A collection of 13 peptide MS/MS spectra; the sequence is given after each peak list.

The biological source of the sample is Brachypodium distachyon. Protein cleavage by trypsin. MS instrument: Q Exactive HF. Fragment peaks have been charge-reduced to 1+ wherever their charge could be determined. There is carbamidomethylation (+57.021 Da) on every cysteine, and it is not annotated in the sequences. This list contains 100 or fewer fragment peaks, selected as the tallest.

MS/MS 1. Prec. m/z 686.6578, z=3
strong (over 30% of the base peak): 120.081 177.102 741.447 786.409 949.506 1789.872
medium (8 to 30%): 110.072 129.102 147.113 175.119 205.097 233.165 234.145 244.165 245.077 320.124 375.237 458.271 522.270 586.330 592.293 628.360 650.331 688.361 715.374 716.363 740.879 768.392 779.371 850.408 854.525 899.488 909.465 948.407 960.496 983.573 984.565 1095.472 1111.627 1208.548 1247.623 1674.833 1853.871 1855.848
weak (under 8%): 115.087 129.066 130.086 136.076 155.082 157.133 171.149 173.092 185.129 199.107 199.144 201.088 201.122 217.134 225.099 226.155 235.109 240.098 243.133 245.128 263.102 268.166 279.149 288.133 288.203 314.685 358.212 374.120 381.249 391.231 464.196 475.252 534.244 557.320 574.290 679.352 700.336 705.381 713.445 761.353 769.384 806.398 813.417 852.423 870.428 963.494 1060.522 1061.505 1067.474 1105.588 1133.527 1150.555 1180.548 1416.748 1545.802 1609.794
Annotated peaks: 175.12: y1; 288.20: y2; 375.24: y3; 522.27: y4; 650.33: y5; 779.37: y6; 850.41: y7; 963.49: y8; 740.88: y12++; 1609.79: y13; 1853.87: y15; 205.10: b2; 320.12: b3; 948.41: b8; 1095.47: b9; 1208.55: b10; 358.21: y3-NH3; 458.27: y4-CH4SO; 586.33: y5-CH4SO; 715.37: y6-CH4SO; 761.35: y6-H2O; 786.41: y7-CH4SO; 899.49: y8-CH4SO; 1545.80: y13-CH4SO; 1674.83: y14-CH4SO; 1789.87: y15-CH4SO; 177.10: a2; 1067.47: a9; 374.12: int. DEE; 120.08: F immonium
Top hit: GFDEEVRDFLAEQM[Oxidation]SLR, probability 0.99
Chemical formula: C88H136N24O31S; Monoisotopic mass: 2056.9524 Da; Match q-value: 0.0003; Source protein: Glutathione reductase (LOC100834653, I1H9E5)

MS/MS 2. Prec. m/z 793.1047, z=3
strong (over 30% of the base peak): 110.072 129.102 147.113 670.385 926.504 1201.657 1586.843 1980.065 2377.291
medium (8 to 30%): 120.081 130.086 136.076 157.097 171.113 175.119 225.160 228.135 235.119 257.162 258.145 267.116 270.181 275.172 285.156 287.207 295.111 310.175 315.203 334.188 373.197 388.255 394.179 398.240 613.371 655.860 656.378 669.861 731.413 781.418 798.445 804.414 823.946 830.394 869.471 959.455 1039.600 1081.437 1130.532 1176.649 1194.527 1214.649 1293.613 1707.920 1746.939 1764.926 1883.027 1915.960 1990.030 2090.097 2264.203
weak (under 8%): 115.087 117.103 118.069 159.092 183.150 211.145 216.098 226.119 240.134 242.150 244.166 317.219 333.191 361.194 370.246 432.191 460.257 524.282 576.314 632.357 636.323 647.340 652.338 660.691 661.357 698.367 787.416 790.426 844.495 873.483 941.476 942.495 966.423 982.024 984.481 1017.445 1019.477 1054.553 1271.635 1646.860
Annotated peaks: 147.11: y1; 275.17: y2; 388.26: y3; 613.37: y5; 670.39: y6; 798.45: y7; 869.47: y8; 926.50: y9; 1039.60: y10; 1176.65: y11; 1646.86: y15; 823.95: y15++; 873.48: y16++; 1883.03: y17; 1980.07: y18; 1054.55: y19++; 2264.20: y21; 171.11: b2; 270.18: b3; 398.24: b4; 632.36: b6; 731.41: b7; 844.50: b8; 1201.66: b11; 669.86: b12++; 790.43: b15++; 1707.92: b16; 1764.93: b17; 1990.03: b19; 129.10: y1-H2O; 130.09: y1-NH3; 257.16: y2-H2O; 258.15: y2-NH3; 370.25: y3-H2O; 781.42: y7-NH3; 982.02: y18-NH3++; 2090.10: y19-H2O; 661.36: b12-NH3++; 1746.94: b17-H2O; 787.42: parent-NH3+++; 2377.29: parent; 157.10: int. GV; 226.12: int. QP; 228.14: int. VQ; 235.12: int. PH; 242.15: int. QL; 285.16: int. GVQ; 334.19: int. PHV; 576.31: int. PHVIE; 110.07: H immonium
Top hit: IGVQPHVIELDHLGAQGPQLQK, probability 0.99
Chemical formula: C106H173N31O31; Monoisotopic mass: 2376.2914 Da; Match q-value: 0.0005; Source protein: Glutaredoxin domain-containing protein (LOC100842156, I1I054)

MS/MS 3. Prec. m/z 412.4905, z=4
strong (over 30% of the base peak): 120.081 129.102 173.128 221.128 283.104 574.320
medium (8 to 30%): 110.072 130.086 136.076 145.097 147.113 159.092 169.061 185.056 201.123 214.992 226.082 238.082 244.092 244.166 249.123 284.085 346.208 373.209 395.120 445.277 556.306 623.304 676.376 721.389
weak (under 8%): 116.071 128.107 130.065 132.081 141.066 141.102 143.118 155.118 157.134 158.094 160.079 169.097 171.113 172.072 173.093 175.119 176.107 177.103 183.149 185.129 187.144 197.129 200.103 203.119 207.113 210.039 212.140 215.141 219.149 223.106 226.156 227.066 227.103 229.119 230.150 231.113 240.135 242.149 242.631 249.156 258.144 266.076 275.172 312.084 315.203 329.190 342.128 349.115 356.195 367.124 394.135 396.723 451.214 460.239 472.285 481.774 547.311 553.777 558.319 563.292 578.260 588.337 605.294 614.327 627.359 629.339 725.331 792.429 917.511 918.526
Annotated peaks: 147.11: y1; 244.17: y2; 315.20: y3; 629.34: y6; 230.15: b2; 792.43: b7; 396.72: b7++; 129.10: y1-H2O; 130.09: y1-NH3; 226.16: y2-H2O; 242.63: y4-NH3++; 212.14: b2-H2O; 110.07: H immonium; 159.09: W immonium
Top hit: TKPAKEHLIAGWAPK, probability 0.90
Chemical formula: C77H123N21O19; Monoisotopic mass: 1645.9304 Da; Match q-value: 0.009; Source protein: Dehydroascorbate reductase (LOC100823882, I1HMD7)

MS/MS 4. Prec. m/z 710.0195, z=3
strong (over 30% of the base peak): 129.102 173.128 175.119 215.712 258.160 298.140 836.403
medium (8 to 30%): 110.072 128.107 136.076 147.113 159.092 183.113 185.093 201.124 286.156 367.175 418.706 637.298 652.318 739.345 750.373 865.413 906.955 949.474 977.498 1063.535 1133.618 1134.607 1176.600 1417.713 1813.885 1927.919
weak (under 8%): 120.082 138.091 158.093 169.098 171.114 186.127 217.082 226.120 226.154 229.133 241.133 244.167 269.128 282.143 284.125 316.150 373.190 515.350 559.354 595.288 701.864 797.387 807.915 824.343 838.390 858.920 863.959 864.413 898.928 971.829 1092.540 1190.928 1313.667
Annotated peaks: 175.12: y1; 595.29: y5; 652.32: y6; 739.35: y7; 836.40: y8; 418.71: y8++; 949.47: y9; 1063.54: y10; 1176.60: y11; 1313.67: y12; 807.92: y15++; 906.96: y17++; 1927.92: y18; 201.12: b2; 316.15: b3; 158.09: y1-NH3; 183.11: b2-H2O; 298.14: b3-H2O; 173.13: a2; 169.10: int. PA; 185.09: int. PS; 217.08: int. TD; 226.12: int. GPA; 637.30: int. PTTEAH; 110.07: H immonium
Top hit: VTDPTTEAHLNLPSGPAHDR, probability 0.99
Chemical formula: C90H142N28O32; Monoisotopic mass: 2127.0345 Da; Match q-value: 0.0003; Source protein: Plastocyanin-like domain-containing protein (LOC100839694, I1HBL0)

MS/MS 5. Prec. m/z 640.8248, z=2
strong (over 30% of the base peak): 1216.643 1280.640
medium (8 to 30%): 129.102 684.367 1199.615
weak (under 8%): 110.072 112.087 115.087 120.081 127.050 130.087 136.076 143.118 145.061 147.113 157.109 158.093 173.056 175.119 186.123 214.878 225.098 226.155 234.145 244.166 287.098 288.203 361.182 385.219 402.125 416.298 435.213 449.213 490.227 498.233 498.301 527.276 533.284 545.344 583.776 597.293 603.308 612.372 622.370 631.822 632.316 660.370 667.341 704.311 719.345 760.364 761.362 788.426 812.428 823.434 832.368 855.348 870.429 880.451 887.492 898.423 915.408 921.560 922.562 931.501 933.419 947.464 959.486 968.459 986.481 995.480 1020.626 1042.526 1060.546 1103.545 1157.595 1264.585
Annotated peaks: 175.12: y1; 597.29: y4; 498.30: b4; 684.37: b6; 812.43: b7; 959.49: b8; 157.11: y1-H2O; 158.09: y1-NH3; 533.28: y4-CH4SO; 719.35: y6-CH4SO; 947.46: y8-CH4SO; 1060.55: y9-CH4SO; 667.34: b6-NH3; 1042.53: b9-CH4SO; 931.50: a8; 631.82: parent-H2O++; 632.32: parent-NH3++; 1280.64: parent; 112.09: R-NH3 immonium; 120.08: F immonium
Top hit: RIVEADQFM[Oxidation]R, probability 0.90
Chemical formula: C54H89N17O17S; Monoisotopic mass: 1279.6343 Da; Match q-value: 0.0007; Source protein: glycerate dehydrogenase (BRADI_3g00330v3, A0A0Q3J335)

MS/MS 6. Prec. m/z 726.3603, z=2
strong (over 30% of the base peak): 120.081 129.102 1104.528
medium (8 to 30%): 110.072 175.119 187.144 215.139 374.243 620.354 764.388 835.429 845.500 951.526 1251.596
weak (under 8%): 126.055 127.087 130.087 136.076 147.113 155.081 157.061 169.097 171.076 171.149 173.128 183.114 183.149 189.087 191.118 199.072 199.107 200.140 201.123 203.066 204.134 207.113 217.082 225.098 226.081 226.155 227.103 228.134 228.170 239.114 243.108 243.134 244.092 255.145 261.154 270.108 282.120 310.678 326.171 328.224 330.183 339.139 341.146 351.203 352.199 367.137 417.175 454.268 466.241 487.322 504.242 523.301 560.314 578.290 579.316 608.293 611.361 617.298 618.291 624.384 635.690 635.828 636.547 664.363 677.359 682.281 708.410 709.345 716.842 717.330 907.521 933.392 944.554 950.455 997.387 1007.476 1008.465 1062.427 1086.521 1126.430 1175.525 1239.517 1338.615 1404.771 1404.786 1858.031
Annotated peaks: 175.12: y1; 677.36: y6; 764.39: y7; 835.43: y8; 950.46: y9; 1007.48: y10; 504.24: y10++; 1104.53: y11; 1251.60: y12; 201.12: b2; 617.30: b6; 1086.52: y11-H2O; 183.11: b2-H2O; 330.18: b3-H2O; 173.13: a2; 127.09: int. PG-CO; 155.08: int. PG; 171.08: int. ST-H2O; 189.09: int. ST; 200.14: int. AK; 203.07: int. SD; 244.09: int. GDA; 270.11: int. PGD; 341.15: int. PGDA; 417.18: int. FPGD; 120.08: F immonium
Top hit: ISFPGDASTSDAKR, probability 0.99
Chemical formula: C61H98N18O23; Monoisotopic mass: 1450.7052 Da; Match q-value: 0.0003; Source protein: DWNN domain-containing protein (LOC100823388, A0A0Q3M8R3)

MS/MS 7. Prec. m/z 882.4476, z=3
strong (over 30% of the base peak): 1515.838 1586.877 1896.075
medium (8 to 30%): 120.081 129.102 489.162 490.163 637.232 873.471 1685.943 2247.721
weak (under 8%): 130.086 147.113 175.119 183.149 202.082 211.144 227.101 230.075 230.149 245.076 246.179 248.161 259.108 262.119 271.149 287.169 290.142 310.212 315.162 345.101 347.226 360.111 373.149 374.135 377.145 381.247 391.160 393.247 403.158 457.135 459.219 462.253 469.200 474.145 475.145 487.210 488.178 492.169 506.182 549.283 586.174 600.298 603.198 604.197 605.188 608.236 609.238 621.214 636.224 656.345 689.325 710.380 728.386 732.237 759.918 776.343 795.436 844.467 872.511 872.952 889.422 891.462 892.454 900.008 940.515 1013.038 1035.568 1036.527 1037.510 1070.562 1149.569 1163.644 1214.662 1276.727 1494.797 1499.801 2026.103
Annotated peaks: 175.12: y1; 1515.84: y15; 1586.88: y16; 1685.94: y17; 900.01: y18++; 1896.08: y19; 391.16: b3; 506.18: b4; 621.21: b5; 259.11: b2-H2O; 373.15: b3-H2O; 374.14: b3-NH3; 488.18: b4-H2O; 489.16: b4-NH3; 603.20: b5-H2O; 732.24: b6-H2O; 183.15: int. PI-CO; 202.08: int. NS; 211.14: int. PI; 227.10: int. EP; 230.08: int. ND; 245.08: int. DE; 262.12: int. FN; 310.21: int. PIV; 345.10: int. NDD; 377.15: int. FND; 381.25: int. PIVA; 474.15: int. NDDE; 492.17: int. FNDD; 120.08: F immonium
Top hit: [Acetyl]-SFNDDEPIVAPPNSGPRPTPIVAGR, probability 0.90
Chemical formula: C116H181N33O38; Monoisotopic mass: 2644.3245 Da; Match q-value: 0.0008; Source protein: VWFA domain-containing protein (LOC100838814, I1I6Z5)

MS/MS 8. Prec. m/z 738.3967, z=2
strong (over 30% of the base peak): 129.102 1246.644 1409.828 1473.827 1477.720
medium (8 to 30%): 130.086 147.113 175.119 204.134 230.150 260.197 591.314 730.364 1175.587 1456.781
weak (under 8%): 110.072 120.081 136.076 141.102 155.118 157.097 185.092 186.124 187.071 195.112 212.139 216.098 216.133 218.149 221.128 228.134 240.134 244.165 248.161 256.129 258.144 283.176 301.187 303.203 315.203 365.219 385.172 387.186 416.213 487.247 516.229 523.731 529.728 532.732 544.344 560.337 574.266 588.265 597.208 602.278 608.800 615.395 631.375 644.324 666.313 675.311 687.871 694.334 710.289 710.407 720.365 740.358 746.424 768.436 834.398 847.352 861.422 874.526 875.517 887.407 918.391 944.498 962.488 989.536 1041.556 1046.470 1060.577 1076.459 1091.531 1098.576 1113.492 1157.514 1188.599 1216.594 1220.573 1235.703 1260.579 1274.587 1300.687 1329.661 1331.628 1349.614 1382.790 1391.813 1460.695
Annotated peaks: 147.11: y1; 260.20: y2; 544.34: y5; 746.42: y7; 874.53: y8; 989.54: y9; 1060.58: y10; 1175.59: y11; 1246.64: y12; 687.87: y13++; 230.15: b2; 301.19: b3; 416.21: b4; 487.25: b5; 602.28: b6; 730.36: b7; 861.42: b8; 1216.59: b12; 608.80: b12++; 1329.66: b13; 129.10: y1-H2O; 130.09: y1-NH3; 212.14: b2-H2O; 283.18: b3-H2O; 1188.60: a12
Top hit: TKADADKMANGLIK, probability 0.99
Chemical formula: C62H110N18O21S; Monoisotopic mass: 1474.7814 Da; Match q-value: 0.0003; Source protein: Elongation factor G, chloroplastic (LOC100820968, A0A0Q3E7E5)

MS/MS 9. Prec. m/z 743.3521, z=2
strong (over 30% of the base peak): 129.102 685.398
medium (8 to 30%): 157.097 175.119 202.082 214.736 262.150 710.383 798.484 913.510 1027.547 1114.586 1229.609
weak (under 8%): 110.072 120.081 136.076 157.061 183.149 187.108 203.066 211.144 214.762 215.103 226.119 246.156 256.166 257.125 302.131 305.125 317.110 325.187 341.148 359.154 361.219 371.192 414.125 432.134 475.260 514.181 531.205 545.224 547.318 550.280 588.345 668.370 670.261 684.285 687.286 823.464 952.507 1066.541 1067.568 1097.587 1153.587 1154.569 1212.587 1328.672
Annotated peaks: 175.12: y1; 246.16: y2; 547.32: y5; 710.38: y6; 823.46: y7; 952.51: y8; 1066.54: y9; 1153.59: y10; 202.08: b3; 136.08: Y immonium
Top hit: SGGMSNELYSTIAR, probability 0.90
Chemical formula: C61H100N18O23S; Monoisotopic mass: 1484.6929 Da; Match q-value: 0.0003; Source protein: ATP citrate synthase (LOC100829187, I1HET7)

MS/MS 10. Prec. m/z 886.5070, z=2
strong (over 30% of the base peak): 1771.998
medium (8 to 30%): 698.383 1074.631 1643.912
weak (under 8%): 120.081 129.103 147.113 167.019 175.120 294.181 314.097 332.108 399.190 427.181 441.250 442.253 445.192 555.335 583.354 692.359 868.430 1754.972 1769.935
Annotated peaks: 147.11: y1; 692.36: y6; 1074.63: y9; 583.35: b5; 698.38: b6; 129.10: y1-H2O; 1772.00: parent
Top hit: ALRLEDLRIPPTYSK, probability 0.90
Chemical formula: C80H134N22O23; Monoisotopic mass: 1770.9992 Da; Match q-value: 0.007

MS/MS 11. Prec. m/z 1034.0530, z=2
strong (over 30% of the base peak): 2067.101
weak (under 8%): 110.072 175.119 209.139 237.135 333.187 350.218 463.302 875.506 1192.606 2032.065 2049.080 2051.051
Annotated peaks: 175.12: y1; 333.19: y3; 1192.61: y10; 237.14: b2; 350.22: b3; 463.30: b4; 875.51: b8; 209.14: a2; 2067.10: parent; 110.07: H immonium
Top hit: HVLLPVTDRNPYLSEGTR, probability 0.90
Chemical formula: C91H147N27O28; Monoisotopic mass: 2066.0909 Da; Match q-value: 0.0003; Source protein: UspA domain-containing protein (LOC100838041, I1ISC8)

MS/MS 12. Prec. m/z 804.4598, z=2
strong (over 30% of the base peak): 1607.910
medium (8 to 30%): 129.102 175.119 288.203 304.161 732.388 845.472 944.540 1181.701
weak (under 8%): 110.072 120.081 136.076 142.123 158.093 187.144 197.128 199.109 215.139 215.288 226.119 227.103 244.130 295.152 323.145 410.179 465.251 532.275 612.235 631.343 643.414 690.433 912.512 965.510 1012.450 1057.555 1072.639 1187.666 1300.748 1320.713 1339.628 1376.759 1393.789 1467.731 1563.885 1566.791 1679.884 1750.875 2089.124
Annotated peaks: 175.12: y1; 288.20: y2; 643.41: y5; 912.51: y8; 1181.70: y10; 1393.79: y12; 215.14: b2; 965.51: b9; 1320.71: b12; 158.09: y1-NH3; 1376.76: y12-NH3; 197.13: b2-H2O; 187.14: a2; 1607.91: parent
Top hit: TLPDLRPGDIIELR, probability 0.90
Chemical formula: C71H122N20O22; Monoisotopic mass: 1606.9043 Da; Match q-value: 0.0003; Source protein: Uncharacterized protein (LOC100842552, I1IC53)

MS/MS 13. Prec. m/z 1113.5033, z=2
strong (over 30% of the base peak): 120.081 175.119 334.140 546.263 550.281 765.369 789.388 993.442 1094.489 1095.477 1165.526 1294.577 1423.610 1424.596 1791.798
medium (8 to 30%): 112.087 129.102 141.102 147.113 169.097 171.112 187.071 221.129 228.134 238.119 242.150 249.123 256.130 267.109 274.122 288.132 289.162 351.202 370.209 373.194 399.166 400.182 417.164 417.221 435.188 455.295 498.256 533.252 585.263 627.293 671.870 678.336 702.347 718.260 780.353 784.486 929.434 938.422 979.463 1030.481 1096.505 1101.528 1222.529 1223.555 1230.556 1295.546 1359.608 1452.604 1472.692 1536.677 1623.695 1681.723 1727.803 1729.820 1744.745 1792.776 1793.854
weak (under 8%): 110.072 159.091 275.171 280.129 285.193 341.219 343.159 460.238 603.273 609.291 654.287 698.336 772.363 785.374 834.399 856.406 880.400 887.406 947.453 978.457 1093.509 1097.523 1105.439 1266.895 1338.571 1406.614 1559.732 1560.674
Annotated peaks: 175.12: y1; 289.16: y2; 417.22: y3; 546.26: y4; 702.35: y6; 789.39: y7; 993.44: y9; 1094.49: y10; 1165.53: y11; 1294.58: y12; 1423.61: y13; 1791.80: y17; 187.07: b2; 334.14: b3; 435.19: b4; 603.27: b6; 772.36: y7-NH3; 1101.53: y11-CH4SO; 1359.61: y13-CH4SO; 1472.69: y14-CH4SO; 1559.73: y15-CH4SO; 887.41: y17-H2O++; 938.42: y18-NH3++; 585.26: b6-H2O; 785.37: b8-H2O; 141.10: int. PA-CO; 169.10: int. PA; 221.13: int. FT-CO; 238.12: int. PAS-H2O; 249.12: int. FT; 256.13: int. PAS; 498.26: int. PASIE; 112.09: R-NH3 immonium; 120.08: F immonium
Top hit: EGFTPASIEEATGM[Oxidation]SGVEQNR, probability 0.99
Chemical formula: C91H144N26O37S; Monoisotopic mass: 2224.9906 Da; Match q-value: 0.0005; Source protein: Rubisco accumulation factor 1 C-terminal domain-containing protein (LOC100844485, I1I4C8)